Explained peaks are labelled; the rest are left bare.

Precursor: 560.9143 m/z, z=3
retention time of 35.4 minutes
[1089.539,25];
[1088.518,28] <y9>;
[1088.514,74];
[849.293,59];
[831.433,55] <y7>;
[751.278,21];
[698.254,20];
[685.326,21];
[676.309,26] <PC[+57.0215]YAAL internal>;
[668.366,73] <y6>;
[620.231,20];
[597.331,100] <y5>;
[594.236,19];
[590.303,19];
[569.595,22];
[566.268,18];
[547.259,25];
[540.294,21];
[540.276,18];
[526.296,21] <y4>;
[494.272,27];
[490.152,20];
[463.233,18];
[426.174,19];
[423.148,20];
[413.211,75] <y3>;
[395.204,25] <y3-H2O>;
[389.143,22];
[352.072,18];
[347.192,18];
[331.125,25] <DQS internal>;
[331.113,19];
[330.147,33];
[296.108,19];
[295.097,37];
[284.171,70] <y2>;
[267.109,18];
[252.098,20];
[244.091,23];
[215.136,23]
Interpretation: FDQSDPC[+57.0215]YAALEHK
Conf.: 0.99
Modified residues: carbamidomethylation on C7 | Elemental formula: C73H105N19O25S | Theoretical neutral mass: 1679.7250 Da | Bond coverage: 7 of 13 | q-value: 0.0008 | Observed mass: 1679.721 Da | Order not fixed by the main ion series: F1-D5, P6-C7, H13-K14

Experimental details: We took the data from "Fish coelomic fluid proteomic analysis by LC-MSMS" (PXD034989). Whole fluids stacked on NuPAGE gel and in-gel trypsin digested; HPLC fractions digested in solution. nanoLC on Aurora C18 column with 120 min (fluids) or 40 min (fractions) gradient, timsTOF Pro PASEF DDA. Digested with trypsin. The peptides were measured on timsTOF Pro.